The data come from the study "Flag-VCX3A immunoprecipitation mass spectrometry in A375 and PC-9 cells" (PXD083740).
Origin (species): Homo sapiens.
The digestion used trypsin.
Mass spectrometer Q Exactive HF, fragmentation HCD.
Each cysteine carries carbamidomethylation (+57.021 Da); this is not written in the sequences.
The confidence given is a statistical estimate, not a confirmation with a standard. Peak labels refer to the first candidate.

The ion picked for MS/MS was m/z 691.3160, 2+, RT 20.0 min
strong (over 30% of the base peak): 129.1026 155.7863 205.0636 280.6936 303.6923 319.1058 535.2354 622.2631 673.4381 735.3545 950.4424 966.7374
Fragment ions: 535.2354 = y5, 622.2631 = y6 +S, 735.3545 = y7 +L, 950.4424 = y9 +SQ, 205.0636 = b2 +M(ox)G, 319.1058 = b3 +N, 129.1026 = y1-H2O
Proposed peptide: M(ox)GNLSQLSSGEDK
Confidence: high
Modified residues: oxidation on M1; Molecular formula: C54H92N16O24S; Explained intensity: 64%; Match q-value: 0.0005; Protein match: Nuclear receptor coactivator 4 (NCOA4, Q13772); Residues: 546-558; Taxon: Homo sapiens; Measured neutral mass: 1380.617 Da; Order not fixed by the main ion series: M1-G2, S5-Q6, S9-K13